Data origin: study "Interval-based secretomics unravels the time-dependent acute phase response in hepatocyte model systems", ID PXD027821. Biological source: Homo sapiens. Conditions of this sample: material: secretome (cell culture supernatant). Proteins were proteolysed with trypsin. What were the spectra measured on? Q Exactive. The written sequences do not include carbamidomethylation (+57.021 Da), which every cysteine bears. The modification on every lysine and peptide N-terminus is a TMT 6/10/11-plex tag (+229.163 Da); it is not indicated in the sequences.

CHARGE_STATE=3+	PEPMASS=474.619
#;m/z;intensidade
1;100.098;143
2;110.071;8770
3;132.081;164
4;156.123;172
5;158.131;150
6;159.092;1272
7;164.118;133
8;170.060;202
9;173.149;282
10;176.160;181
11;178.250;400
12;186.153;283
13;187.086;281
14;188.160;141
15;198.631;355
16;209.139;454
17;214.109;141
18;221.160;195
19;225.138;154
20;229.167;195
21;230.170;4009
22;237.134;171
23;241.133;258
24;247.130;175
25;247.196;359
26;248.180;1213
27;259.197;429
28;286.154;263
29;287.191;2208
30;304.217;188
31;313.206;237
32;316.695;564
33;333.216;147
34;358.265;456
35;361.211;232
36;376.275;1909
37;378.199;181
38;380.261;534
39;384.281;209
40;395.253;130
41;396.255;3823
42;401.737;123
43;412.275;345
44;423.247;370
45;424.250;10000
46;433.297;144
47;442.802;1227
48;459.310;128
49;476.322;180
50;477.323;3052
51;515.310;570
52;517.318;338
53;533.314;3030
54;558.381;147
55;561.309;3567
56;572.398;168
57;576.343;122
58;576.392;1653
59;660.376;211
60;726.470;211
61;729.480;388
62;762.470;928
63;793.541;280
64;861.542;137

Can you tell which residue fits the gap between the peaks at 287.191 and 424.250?
Between the peaks lies a gap of 137.059, matching histidine (H), for which the residue mass is 137.059.

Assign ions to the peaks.
376.275 → y1+ +K
477.323 → y2+ +T
576.392 → y3+ +V
762.470 → y4+ +W
861.542 → y5+ +V
287.191 → b1+ +G
424.250 → b2+ +H
561.309 → b3+ +H
660.376 → b4+ +V
358.265 → y1-H2O+
459.310 → y2-H2O+
558.381 → y3-H2O+
259.197 → a1+
396.255 → a2+
533.314 → a3+
209.139 → int(HV-CO)
237.134 → int(HV)
286.154 → int(VW)
110.071 → imm. H
159.092 → imm. W
230.170 → whole tag

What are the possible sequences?
GHHVWVTK (confidence 99%)

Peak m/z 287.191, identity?
The annotation at m/z 287.191 is b1+, which stands for the first residue (G), charge 1+.

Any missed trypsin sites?
The peptide contains none.

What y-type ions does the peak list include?
y1, y2, y3, y4 and y5.

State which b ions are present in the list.
b1, b2, b3 and b4.